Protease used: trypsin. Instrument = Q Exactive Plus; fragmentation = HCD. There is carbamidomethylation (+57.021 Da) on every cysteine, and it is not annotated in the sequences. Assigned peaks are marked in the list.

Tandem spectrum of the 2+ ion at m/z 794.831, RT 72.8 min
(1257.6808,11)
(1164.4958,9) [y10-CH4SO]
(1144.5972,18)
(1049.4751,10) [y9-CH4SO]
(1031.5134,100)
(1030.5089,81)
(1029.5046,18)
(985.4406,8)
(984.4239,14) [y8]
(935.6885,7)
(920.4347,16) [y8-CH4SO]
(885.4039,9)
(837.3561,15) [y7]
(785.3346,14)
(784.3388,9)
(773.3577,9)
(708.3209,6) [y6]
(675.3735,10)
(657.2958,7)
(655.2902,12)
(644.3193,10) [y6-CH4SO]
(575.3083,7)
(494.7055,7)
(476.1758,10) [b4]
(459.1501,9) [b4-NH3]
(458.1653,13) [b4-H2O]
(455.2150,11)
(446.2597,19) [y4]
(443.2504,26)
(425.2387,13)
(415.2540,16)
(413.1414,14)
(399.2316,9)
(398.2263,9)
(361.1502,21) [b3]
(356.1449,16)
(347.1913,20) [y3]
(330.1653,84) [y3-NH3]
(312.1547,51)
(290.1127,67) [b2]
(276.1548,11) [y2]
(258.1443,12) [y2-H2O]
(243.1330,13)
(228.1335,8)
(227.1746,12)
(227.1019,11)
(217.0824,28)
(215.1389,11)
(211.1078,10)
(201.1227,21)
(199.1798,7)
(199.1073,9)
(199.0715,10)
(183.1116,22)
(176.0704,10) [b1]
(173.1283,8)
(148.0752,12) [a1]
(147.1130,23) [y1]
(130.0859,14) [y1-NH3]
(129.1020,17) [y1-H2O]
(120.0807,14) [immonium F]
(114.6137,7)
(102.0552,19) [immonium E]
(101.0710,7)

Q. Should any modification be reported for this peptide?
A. Yes, it has formylation on the N-terminus and oxidation on M9.

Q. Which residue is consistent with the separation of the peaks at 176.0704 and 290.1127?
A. Difference 114.0423, in line with asparagine (N) (residue mass 114.0429).

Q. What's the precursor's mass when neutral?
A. Multiplying (m/z − 1.00728) by 2 gives a neutral mass of 1587.647 Da.

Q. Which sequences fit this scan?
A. [+27.9949]-FNADEFEDM[+15.9949]VAEK (prob. 90%)

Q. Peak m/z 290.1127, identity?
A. m/z 290.1127 is identified as b2, representing the first 2 residues (FN), charge 1+.

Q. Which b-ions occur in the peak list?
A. b1, b2, b3 and b4.